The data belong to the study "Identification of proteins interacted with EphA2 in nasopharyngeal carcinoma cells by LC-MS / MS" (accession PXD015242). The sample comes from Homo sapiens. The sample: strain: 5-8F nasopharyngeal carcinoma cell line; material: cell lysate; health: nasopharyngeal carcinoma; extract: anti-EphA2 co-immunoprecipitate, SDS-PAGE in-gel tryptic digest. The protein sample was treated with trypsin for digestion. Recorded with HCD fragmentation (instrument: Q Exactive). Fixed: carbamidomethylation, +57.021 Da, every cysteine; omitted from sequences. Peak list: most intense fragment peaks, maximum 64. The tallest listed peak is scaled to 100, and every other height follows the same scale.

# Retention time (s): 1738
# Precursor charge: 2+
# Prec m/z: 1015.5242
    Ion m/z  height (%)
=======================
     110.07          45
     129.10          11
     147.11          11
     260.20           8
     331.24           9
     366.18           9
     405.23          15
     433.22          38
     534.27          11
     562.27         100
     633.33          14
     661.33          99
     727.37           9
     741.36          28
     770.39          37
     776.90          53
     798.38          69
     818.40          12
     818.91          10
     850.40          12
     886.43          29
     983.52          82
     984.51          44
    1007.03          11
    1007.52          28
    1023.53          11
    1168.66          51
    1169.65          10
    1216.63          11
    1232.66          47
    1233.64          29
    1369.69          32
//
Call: (pyro)-QALHEVHPISSGLEAM(ox)ALK
Confidence: confident, 99%
Chemical formula: C89H144N24O28S; Monoisotopic mass: 2029.0303 Da; Error: +1.8 ppm; Intensity explained: 79%; Backbone bonds with an ion: 9 of 18; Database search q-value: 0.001; Observed mass: 2029.034 Da
Annotated peaks: 147.11 = y1, 260.20 = y2, 331.24 = y3, 1232.66 = y12, 1369.69 = y13, 433.22 = b4, 562.27 = b5, 661.33 = b6, 798.38 = b7, 741.36 = b14^2, 776.90 = b15^2, 850.40 = b16^2, 129.10 = y1-H2O, 1168.66 = y12-CH4SO, 405.23 = a4, 534.27 = a5, 770.39 = a7, 983.52 = p-CH4SO^2, 1007.03 = p-NH3^2, 366.18 = internal HEV, 110.07 = imm H